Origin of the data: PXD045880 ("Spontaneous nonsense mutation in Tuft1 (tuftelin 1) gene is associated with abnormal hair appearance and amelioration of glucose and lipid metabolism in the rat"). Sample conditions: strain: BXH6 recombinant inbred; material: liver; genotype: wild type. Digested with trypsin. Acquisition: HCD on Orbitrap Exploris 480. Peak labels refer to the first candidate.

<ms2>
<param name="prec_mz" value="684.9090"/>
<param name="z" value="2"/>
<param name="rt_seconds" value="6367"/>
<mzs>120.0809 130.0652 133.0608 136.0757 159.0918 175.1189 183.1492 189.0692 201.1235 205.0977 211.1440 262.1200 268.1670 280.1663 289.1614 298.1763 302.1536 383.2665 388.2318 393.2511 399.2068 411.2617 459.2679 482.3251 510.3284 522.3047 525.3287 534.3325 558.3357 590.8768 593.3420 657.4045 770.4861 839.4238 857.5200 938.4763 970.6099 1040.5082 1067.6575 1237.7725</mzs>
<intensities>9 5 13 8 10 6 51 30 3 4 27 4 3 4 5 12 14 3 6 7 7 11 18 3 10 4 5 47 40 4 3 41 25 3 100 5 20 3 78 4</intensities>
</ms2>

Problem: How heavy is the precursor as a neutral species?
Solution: 1367.803 Da, i.e. (m/z − 1.00728) × 2.

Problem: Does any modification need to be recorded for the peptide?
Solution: No modifications to list.

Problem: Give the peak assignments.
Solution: y8 = 857.5200 | y10 = 1067.6575 | internal LP-28 = 183.1492 | y10^2 = 534.3325 | y6 = 657.4045 | y5 = 558.3357 | b2 = 189.0692 | internal LP = 211.1440 | y7 = 770.4861 | y9 = 970.6099 | y4 = 459.2679 | b3 = 302.1536 | internal PIS = 298.1763 | internal LPIS = 411.2617 | internal PISLV = 510.3284 | b4 = 399.2068 | y1 = 175.1189 | y3 = 388.2318 | y2 = 289.1614 | y10-18^2 = 525.3287 | y11^2 = 590.8768 | internal PIS-18 = 280.1663 | y12 = 1237.7725 | internal GLP = 268.1670 | internal IS = 201.1235 | internal LVVA = 383.2665

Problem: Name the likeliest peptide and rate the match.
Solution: MGLPISLVVAVNR
Probability: 0.99

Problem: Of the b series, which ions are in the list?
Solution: b2, b3 and b4.